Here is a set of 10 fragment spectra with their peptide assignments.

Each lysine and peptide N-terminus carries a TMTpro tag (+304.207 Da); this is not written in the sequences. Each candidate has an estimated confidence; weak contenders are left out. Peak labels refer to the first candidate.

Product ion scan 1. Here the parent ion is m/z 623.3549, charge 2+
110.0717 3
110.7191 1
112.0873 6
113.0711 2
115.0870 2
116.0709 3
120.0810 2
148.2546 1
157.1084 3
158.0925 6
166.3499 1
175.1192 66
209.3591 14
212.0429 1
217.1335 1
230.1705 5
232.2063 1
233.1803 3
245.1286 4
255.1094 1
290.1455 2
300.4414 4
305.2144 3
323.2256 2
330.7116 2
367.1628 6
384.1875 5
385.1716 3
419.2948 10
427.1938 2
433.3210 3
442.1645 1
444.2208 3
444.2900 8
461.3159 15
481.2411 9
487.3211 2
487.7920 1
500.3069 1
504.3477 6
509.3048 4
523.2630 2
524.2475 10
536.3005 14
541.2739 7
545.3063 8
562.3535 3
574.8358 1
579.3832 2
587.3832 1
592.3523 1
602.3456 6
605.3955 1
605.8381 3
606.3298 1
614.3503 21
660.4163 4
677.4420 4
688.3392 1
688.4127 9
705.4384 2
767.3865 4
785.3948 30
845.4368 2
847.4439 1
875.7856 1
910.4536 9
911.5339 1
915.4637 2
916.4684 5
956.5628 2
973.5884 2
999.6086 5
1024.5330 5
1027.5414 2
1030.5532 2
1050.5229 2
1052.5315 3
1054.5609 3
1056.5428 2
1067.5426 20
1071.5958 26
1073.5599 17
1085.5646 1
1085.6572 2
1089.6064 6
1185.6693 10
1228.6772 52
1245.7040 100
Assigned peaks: y(1) +R at 175.1192 | y(2) +D at 290.1455 | y(4) +PG at 444.2208 | y(5) +P at 541.2739 | y(6) +F at 688.3392 | y(7) +P at 785.3948 | b(1) +R at 461.3159 | b(3) +PF at 705.4384 | b(6) +PPG at 956.5628 | b(7) +D at 1071.5958 | b(7)^2+ at 536.3005 | y(1)-H2O at 157.1084 | y(1)-NH3 at 158.0925 | y(4)-NH3 at 427.1938 | y(5)-H2O at 523.2630 | y(5)-NH3 at 524.2475 | y(7)-H2O at 767.3865 | b(3)-NH3 at 688.4127 | b(7)-NH3 at 1054.5609 | a(1) at 433.3210 | a(3) at 677.4420 | precursor-H2O^2+ at 614.3503 | precursor at 1245.7040 | int. PPGD at 367.1628 | imm(R-NH3) at 112.0873 | imm(F) at 120.0810 | intact tag at 305.2144
Top hit: RPFPPGDR
Confidence in the match: secure, 98%
Could also be: -
Molecular formula: C50[13C]7H89N15[15N]2O14 | Theoretical neutral mass: 1244.6950 Da | Backbone bonds with an ion: 6 of 7 | From protein: Actin-binding LIM protein 1 (ABLIM1, O14639) | Protein positions: 189-196 | Protein's organism: Homo sapiens | Neutral mass: 1244.695 Da

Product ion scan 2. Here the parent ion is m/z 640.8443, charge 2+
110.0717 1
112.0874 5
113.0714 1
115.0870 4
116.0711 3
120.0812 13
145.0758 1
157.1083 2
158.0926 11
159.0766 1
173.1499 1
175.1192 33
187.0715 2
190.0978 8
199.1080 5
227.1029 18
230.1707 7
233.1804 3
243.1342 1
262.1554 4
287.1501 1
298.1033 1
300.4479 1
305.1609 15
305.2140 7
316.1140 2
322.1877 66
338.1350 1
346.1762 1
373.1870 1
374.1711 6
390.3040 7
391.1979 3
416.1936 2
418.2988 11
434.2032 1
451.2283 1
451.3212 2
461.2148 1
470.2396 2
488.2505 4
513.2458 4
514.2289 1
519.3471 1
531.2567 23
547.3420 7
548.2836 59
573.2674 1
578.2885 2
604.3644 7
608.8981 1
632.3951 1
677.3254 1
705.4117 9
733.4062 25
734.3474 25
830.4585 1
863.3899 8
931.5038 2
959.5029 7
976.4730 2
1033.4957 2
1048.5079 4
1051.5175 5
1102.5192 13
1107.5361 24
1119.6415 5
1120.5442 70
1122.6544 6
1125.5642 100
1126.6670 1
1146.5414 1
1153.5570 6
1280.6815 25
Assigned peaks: y(1) +R at 175.1192 | y(2) +F at 322.1877 | y(3) +E at 451.2283 | y(4) +P at 548.2836 | y(5) +E at 677.3254 | y(6) +G at 734.3474 | y(7) +E at 863.3899 | b(1) +I at 418.2988 | b(2) +E at 547.3420 | b(3) +G at 604.3644 | b(4) +E at 733.4062 | b(5) +P at 830.4585 | b(6) +E at 959.5029 | y(1)-H2O at 157.1083 | y(1)-NH3 at 158.0926 | y(2)-NH3 at 305.1609 | y(3)-NH3 at 434.2032 | y(4)-NH3 at 531.2567 | a(1) at 390.3040 | a(2) at 519.3471 | a(4) at 705.4117 | a(6) at 931.5038 | precursor at 1280.6815 | int. EG-CO at 159.0766 | int. EG at 187.0715 | int. EP-CO at 199.1080 | int. EP at 227.1029 | int. EGE-H2O at 298.1033 | int. EGE at 316.1140 | int. PEF at 374.1711 | imm(R-NH3) at 112.0874 | imm(F) at 120.0812 | intact tag at 305.2140
Top hit: IEGEPEFR
Confidence in the match: secure, 99%
Could also be: -
Molecular formula: C51[13C]7H90N12[15N]2O18 | Theoretical neutral mass: 1279.6733 Da | Backbone bonds with an ion: 7 of 7 | From protein: Periostin (POSTN, Q15063) | Protein positions: 705-712 | Protein's organism: Homo sapiens | Neutral mass: 1279.674 Da

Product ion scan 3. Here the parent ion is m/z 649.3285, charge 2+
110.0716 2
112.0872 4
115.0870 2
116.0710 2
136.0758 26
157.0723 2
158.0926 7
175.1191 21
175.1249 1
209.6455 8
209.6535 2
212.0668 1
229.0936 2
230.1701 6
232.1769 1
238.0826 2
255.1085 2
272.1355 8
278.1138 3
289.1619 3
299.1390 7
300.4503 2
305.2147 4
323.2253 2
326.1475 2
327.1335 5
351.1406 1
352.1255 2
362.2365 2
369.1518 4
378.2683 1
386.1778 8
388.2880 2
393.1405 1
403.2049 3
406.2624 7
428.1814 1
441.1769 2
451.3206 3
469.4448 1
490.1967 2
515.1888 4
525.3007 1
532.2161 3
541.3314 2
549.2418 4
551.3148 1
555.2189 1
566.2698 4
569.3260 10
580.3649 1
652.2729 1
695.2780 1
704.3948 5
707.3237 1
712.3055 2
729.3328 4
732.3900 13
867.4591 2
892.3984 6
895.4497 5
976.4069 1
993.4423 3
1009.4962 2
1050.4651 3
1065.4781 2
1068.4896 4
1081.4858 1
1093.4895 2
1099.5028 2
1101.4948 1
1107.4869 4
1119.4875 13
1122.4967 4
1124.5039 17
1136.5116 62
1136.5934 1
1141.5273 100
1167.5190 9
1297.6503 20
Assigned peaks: y(1) +R at 175.1191 | y(2) +N at 289.1619 | y(3) +N at 403.2049 | y(4) +Y at 566.2698 | y(5) +Y at 729.3328 | y(6) +Y at 892.3984 | b(1) +T at 406.2624 | b(2) +Y at 569.3260 | b(3) +Y at 732.3900 | b(4) +Y at 895.4497 | b(5) +N at 1009.4962 | y(1)-NH3 at 158.0926 | y(2)-NH3 at 272.1355 | y(3)-NH3 at 386.1778 | y(4)-NH3 at 549.2418 | y(5)-NH3 at 712.3055 | b(2)-H2O at 551.3148 | a(1) at 378.2683 | a(2) at 541.3314 | a(3) at 704.3948 | a(4) at 867.4591 | precursor at 1297.6503 | int. YYN at 441.1769 | int. YYY at 490.1967 | int. YYNN at 555.2189 | imm(R-NH3) at 112.0872 | imm(Y) at 136.0758 | intact tag at 305.2147
Top hit: TYYYNNR
Confidence in the match: secure, 99%
Could also be: -
Molecular formula: C53[13C]7H85N13[15N]2O17 | Theoretical neutral mass: 1296.6423 Da | Backbone bonds with an ion: 6 of 6 | From protein: Transcription elongation regulator 1 (TCERG1, O14776) | Protein positions: 445-451 | Protein's organism: Homo sapiens | Neutral mass: 1296.642 Da

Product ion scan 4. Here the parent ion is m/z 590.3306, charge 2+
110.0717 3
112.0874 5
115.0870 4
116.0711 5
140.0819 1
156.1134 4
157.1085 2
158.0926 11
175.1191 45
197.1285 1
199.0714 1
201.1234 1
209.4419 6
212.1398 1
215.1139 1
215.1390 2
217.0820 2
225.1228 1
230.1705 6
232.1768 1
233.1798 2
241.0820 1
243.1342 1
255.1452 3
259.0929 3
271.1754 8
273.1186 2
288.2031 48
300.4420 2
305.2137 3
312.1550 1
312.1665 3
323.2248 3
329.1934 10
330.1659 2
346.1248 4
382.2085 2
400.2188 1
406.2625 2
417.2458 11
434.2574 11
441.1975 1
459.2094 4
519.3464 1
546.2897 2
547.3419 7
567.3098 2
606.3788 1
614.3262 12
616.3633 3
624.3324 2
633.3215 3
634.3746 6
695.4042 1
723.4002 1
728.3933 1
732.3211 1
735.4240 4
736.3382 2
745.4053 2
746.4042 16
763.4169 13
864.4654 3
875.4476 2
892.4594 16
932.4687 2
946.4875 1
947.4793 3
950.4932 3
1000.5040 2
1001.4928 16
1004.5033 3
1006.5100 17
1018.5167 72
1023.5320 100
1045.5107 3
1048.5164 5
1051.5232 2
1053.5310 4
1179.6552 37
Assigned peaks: y(1) +R at 175.1191 | y(2) +L at 288.2031 | y(3) +E at 417.2458 | y(4) +E at 546.2897 | y(5) +S at 633.3215 | y(6) +L at 746.4042 | b(1) +E at 434.2574 | b(2) +L at 547.3419 | b(3) +S at 634.3746 | b(4) +E at 763.4169 | b(5) +E at 892.4594 | y(1)-H2O at 157.1085 | y(1)-NH3 at 158.0926 | y(2)-NH3 at 271.1754 | y(3)-NH3 at 400.2188 | y(6)-H2O at 728.3933 | b(3)-H2O at 616.3633 | b(4)-H2O at 745.4053 | a(1) at 406.2625 | a(2) at 519.3464 | a(3) at 606.3788 | a(4) at 735.4240 | a(5) at 864.4654 | precursor at 1179.6552 | int. LSE-H2O at 312.1550 | int. LSE at 330.1659 | int. SEE at 346.1248 | int. LSEE at 459.2094 | imm(R-NH3) at 112.0874 | intact tag at 305.2137
Top hit: ELSEELR
Confidence in the match: secure, 99%
Could also be: -
Molecular formula: C44[13C]7H87N11[15N]2O18 | Theoretical neutral mass: 1178.6468 Da | Backbone bonds with an ion: 6 of 6 | From protein: EPM2A-interacting protein 1 (EPM2AIP1, Q7L775) | Protein positions: 393-399 | Protein's organism: Homo sapiens | Neutral mass: 1178.647 Da

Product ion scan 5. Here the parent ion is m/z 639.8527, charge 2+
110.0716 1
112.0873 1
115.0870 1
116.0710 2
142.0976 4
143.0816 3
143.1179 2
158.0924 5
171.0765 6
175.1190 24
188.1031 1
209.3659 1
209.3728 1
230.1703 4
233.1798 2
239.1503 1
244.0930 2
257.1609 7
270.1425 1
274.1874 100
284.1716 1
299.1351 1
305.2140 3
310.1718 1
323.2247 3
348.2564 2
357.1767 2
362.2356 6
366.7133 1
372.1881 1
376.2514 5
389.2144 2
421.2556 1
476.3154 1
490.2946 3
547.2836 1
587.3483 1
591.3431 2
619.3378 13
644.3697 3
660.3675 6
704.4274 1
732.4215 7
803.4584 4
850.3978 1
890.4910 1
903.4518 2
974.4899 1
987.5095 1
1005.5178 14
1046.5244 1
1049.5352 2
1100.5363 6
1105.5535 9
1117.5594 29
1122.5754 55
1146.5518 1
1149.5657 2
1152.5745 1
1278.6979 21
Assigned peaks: y(1) +R at 175.1190 | y(2) +V at 274.1874 | y(3) +D at 389.2144 | y(5) +AS at 547.2836 | y(6) +L at 660.3675 | y(8) +NE at 903.4518 | b(1) +A at 376.2514 | b(2) +N at 490.2946 | b(3) +E at 619.3378 | b(4) +L at 732.4215 | b(5) +A at 803.4584 | b(6) +S at 890.4910 | b(7) +D at 1005.5178 | y(1)-NH3 at 158.0924 | y(2)-NH3 at 257.1609 | y(3)-NH3 at 372.1881 | b(7)-H2O at 987.5095 | a(1) at 348.2564 | a(3) at 591.3431 | a(4) at 704.4274 | precursor at 1278.6979 | int. NE at 244.0930 | int. NEL at 357.1767 | imm(R-NH3) at 112.0873 | intact tag at 305.2140
Top hit: ANELASDVR
Confidence in the match: secure, 99%
Could also be: -
Molecular formula: C47[13C]7H92N14[15N]2O19 | Theoretical neutral mass: 1277.6900 Da | Backbone bonds with an ion: 8 of 8 | From protein: Nebulin-related-anchoring protein (NRAP, Q86VF7) | Protein positions: 255-263 | Protein's organism: Homo sapiens | Neutral mass: 1277.691 Da

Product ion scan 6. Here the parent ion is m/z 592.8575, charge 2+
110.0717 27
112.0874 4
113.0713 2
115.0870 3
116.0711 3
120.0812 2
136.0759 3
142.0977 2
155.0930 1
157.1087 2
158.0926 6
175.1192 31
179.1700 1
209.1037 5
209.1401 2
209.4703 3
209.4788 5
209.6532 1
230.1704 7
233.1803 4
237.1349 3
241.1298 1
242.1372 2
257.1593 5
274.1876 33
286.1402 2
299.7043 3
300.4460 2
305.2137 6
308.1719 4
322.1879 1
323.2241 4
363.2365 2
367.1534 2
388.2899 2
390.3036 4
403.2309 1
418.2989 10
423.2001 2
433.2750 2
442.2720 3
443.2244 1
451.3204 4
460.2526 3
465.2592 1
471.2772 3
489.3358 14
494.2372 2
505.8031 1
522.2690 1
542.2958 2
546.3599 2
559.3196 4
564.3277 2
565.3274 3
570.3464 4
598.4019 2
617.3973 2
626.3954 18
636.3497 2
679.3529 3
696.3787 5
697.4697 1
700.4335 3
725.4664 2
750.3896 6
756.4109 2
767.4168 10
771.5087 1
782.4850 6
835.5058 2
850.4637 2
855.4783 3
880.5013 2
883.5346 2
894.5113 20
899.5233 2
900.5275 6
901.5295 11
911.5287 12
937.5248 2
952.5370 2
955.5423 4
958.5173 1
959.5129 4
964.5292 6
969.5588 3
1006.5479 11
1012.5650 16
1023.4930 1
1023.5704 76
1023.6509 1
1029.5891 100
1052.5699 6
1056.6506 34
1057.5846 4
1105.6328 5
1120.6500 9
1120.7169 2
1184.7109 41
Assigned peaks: y(1) +R at 175.1192 | y(2) +V at 274.1876 | y(3) +E at 403.2309 | y(4) +G at 460.2526 | y(5) +V at 559.3196 | y(6) +H at 696.3787 | y(7) +A at 767.4168 | b(1) +L at 418.2989 | b(2) +A at 489.3358 | b(3) +H at 626.3954 | b(4) +V at 725.4664 | b(4)^2+ at 363.2365 | b(5) +G at 782.4850 | b(6) +E at 911.5287 | b(7)^2+ +V at 505.8031 | y(1)-H2O at 157.1087 | y(1)-NH3 at 158.0926 | y(2)-NH3 at 257.1593 | y(4)-NH3 at 443.2244 | y(5)-NH3 at 542.2958 | y(6)-NH3 at 679.3529 | y(7)-NH3 at 750.3896 | a(1) at 390.3036 | a(3) at 598.4019 | a(4) at 697.4697 | a(6) at 883.5346 | precursor at 1184.7109 | int. VGE at 286.1402 | int. AHV at 308.1719 | int. HVGE at 423.2001 | imm(H) at 110.0717 | imm(R-NH3) at 112.0874 | intact tag at 305.2137
Top hit: LAHVGEVR
Confidence in the match: secure, 99%
Could also be: -
Molecular formula: C46[13C]7H90N14[15N]2O14 | Theoretical neutral mass: 1183.6998 Da | Backbone bonds with an ion: 7 of 7 | From protein: Serpin B9 (SERPINB9, P50453) | Protein positions: 206-213 | Protein's organism: Homo sapiens | Neutral mass: 1183.700 Da

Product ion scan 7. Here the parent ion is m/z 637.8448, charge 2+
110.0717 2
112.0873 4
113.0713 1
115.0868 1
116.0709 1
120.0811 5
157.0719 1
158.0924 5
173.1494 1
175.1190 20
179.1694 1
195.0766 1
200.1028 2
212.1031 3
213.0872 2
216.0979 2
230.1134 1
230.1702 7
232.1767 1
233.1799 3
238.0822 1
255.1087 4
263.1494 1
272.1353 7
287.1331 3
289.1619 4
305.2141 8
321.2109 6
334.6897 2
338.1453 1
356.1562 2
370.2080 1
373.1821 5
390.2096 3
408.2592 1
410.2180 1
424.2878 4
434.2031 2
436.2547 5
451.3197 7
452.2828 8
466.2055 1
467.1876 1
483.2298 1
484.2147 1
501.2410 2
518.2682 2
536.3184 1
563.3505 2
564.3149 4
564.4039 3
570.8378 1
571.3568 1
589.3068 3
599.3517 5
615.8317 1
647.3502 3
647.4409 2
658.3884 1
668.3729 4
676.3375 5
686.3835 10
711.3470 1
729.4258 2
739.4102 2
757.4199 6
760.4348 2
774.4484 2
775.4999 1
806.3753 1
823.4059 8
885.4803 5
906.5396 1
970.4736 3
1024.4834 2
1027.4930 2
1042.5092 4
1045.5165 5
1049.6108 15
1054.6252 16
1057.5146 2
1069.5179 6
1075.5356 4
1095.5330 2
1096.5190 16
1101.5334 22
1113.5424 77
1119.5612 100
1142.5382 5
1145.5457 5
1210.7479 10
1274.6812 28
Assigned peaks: y(1) +R at 175.1190 | y(2) +N at 289.1619 | y(3) +T at 390.2096 | y(4) +Q at 518.2682 | y(5) +A at 589.3068 | y(6) +S at 676.3375 | y(7) +F at 823.4059 | b(1) +F at 452.2828 | b(2) +F at 599.3517 | b(3) +S at 686.3835 | b(4) +A at 757.4199 | b(5) +Q at 885.4803 | y(1)-NH3 at 158.0924 | y(2)-NH3 at 272.1353 | y(3)-NH3 at 373.1821 | y(4)-NH3 at 501.2410 | y(7)-NH3 at 806.3753 | b(3)-H2O at 668.3729 | b(4)-H2O at 739.4102 | a(1) at 424.2878 | a(2) at 571.3568 | a(3) at 658.3884 | a(4) at 729.4258 | precursor at 1274.6812 | int. SAQ at 287.1331 | int. FSAQ at 434.2031 | imm(R-NH3) at 112.0873 | imm(F) at 120.0811 | intact tag at 305.2141
Top hit: FFSAQTNR
Confidence in the match: secure, 99%
Could also be: -
Molecular formula: C51[13C]7H88N14[15N]2O16 | Theoretical neutral mass: 1273.6740 Da | Backbone bonds with an ion: 7 of 7 | From protein: Kallistatin (SERPINA4, P29622) | Protein positions: 387-394 | Protein's organism: Homo sapiens | Neutral mass: 1273.675 Da

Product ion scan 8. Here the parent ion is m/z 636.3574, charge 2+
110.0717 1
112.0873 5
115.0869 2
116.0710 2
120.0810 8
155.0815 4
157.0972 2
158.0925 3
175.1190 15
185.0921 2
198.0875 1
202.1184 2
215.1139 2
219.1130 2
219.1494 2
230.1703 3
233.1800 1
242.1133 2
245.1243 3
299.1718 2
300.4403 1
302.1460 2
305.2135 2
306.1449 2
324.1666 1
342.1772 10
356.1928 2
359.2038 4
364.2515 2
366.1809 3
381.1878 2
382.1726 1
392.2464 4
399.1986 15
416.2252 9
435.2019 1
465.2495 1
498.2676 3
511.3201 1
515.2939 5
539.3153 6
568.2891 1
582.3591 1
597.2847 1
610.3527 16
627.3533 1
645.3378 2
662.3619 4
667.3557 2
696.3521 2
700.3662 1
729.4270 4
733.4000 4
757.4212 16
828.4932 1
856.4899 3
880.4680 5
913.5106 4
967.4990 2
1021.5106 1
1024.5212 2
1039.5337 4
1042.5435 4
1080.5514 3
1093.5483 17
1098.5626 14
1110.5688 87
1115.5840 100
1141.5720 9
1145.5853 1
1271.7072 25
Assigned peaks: y(1) +R at 175.1190 | y(3) +PS at 359.2038 | y(4) +G at 416.2252 | y(5) +V at 515.2939 | y(6) +F at 662.3619 | y(7) +A at 733.4000 | y(8) +F at 880.4680 | b(1) +S at 392.2464 | b(2) +F at 539.3153 | b(3) +A at 610.3527 | b(4) +F at 757.4212 | b(5) +V at 856.4899 | b(6) +G at 913.5106 | y(1)-NH3 at 158.0925 | y(2)-NH3 at 245.1243 | y(3)-NH3 at 342.1772 | y(4)-NH3 at 399.1986 | y(5)-NH3 at 498.2676 | y(6)-NH3 at 645.3378 | a(1) at 364.2515 | a(2) at 511.3201 | a(3) at 582.3591 | a(4) at 729.4270 | a(5) at 828.4932 | precursor-H2O^2+ at 627.3533 | precursor at 1271.7072 | int. GPS at 242.1133 | int. FAF at 366.1809 | int. FAFV at 465.2495 | imm(R-NH3) at 112.0873 | imm(F) at 120.0810 | intact tag at 305.2135
Top hit: SFAFVGPSR
Confidence in the match: secure, 99%
Could also be: -
Molecular formula: C53[13C]7H91N13[15N]2O15 | Theoretical neutral mass: 1270.6995 Da | Backbone bonds with an ion: 7 of 8 | From protein: NADH dehydrogenase [ubiquinone] 1 alpha subcomplex subunit 9, mitochondrial (NDUFA9, Q16795) | Protein positions: 262-270 | Protein's organism: Homo sapiens | Neutral mass: 1270.700 Da

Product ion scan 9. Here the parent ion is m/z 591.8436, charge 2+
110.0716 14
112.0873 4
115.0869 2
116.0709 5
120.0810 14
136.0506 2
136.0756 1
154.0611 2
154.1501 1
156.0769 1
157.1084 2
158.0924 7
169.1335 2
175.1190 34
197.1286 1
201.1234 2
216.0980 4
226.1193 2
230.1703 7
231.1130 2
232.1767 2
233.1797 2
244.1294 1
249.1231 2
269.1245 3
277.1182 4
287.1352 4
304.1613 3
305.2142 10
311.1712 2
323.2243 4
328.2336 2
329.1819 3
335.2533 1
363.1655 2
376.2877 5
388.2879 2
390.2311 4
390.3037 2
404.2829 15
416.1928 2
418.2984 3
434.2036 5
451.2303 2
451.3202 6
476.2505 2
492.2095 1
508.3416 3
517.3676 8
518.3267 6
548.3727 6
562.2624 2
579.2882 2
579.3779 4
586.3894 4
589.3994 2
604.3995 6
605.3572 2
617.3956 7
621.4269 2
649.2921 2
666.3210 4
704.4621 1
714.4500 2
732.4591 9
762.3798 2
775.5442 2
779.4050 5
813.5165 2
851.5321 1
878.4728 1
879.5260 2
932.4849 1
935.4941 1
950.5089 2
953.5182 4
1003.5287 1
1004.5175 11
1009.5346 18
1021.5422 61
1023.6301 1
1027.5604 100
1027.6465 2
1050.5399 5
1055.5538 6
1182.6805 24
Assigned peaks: y(1) +R at 175.1190 | y(2) +E at 304.1613 | y(3) +F at 451.2303 | y(4) +Q at 579.2882 | y(5) +S at 666.3210 | y(6) +L at 779.4050 | b(1) +V at 404.2829 | b(2) +L at 517.3676 | b(3) +S at 604.3995 | b(4) +Q at 732.4591 | b(5) +F at 879.5260 | y(1)-H2O at 157.1084 | y(1)-NH3 at 158.0924 | y(2)-NH3 at 287.1352 | y(3)-NH3 at 434.2036 | y(4)-NH3 at 562.2624 | y(5)-NH3 at 649.2921 | y(6)-NH3 at 762.3798 | b(3)-H2O at 586.3894 | b(4)-H2O at 714.4500 | a(1) at 376.2877 | a(4) at 704.4621 | a(5) at 851.5321 | precursor at 1182.6805 | int. LSQ-H2O at 311.1712 | int. LSQ at 329.1819 | int. SQF at 363.1655 | int. LSQF at 476.2505 | int. SQFE at 492.2095 | imm(R-NH3) at 112.0873 | imm(F) at 120.0810 | intact tag at 305.2142
Top hit: VLSQFER
Confidence in the match: secure, 99%
Could also be: -
Molecular formula: C47[13C]7H88N12[15N]2O15 | Theoretical neutral mass: 1181.6729 Da | Backbone bonds with an ion: 6 of 6 | From protein: Sodium channel protein type 7 subunit alpha (SCN7A, Q01118) | Protein positions: 1037-1043 | Protein's organism: Homo sapiens | Neutral mass: 1181.673 Da

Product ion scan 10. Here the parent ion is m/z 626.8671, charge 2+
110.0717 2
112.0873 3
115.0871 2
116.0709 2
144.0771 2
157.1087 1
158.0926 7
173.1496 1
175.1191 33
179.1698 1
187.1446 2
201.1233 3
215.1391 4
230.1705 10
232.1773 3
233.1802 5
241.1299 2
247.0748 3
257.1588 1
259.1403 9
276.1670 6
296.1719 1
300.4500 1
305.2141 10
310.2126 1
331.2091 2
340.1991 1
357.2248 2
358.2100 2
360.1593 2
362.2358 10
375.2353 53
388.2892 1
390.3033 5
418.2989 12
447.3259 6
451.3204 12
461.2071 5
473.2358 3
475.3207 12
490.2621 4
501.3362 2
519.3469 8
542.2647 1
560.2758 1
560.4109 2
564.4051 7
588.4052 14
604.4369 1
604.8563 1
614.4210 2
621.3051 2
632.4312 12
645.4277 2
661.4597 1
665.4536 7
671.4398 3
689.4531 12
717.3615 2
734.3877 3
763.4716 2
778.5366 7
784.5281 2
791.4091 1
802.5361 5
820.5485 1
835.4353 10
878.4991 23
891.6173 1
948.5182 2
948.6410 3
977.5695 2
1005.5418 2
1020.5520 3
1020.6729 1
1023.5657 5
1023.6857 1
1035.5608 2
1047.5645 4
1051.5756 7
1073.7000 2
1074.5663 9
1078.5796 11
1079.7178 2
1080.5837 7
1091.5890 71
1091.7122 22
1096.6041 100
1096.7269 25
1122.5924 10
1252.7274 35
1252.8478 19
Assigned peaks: y(1) +R at 175.1191 | y(2) +T at 276.1670 | y(3) +V at 375.2353 | y(4) +D at 490.2621 | y(5) +M at 621.3051 | y(6) +L at 734.3877 | y(7) +T at 835.4353 | b(1) +I at 418.2989 | b(2) +T at 519.3469 | b(3) +L at 632.4312 | b(4) +M at 763.4716 | b(5) +D at 878.4991 | b(6) +V at 977.5695 | y(1)-H2O at 157.1087 | y(1)-NH3 at 158.0926 | y(2)-NH3 at 259.1403 | y(3)-H2O at 357.2248 | y(3)-NH3 at 358.2100 | y(4)-NH3 at 473.2358 | y(6)-NH3 at 717.3615 | b(2)-H2O at 501.3362 | b(3)-H2O at 614.4210 | a(1) at 390.3033 | a(3) at 604.4369 | precursor at 1252.7274 | int. LMD at 360.1593 | int. TLMD at 461.2071 | imm(R-NH3) at 112.0873 | intact tag at 305.2141
Top hit: ITLMDVTR
Confidence in the match: secure, 99%
Could also be: -
Molecular formula: C48[13C]7H98N12[15N]2O16S | Theoretical neutral mass: 1251.7181 Da | Backbone bonds with an ion: 7 of 7 | From protein: Titin (TTN, Q8WZ42) | Protein positions: 22982-22989 | Protein's organism: Homo sapiens | Neutral mass: 1251.720 Da

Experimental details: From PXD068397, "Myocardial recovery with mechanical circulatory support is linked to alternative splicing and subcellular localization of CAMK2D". The sample was sourced from Homo sapiens. Digestion enzyme: trypsin. Tandem mass spectra were obtained on Q Exactive HF-X. Processing: isotope clusters collapsed and converted to charge 1; other peaks left as measured.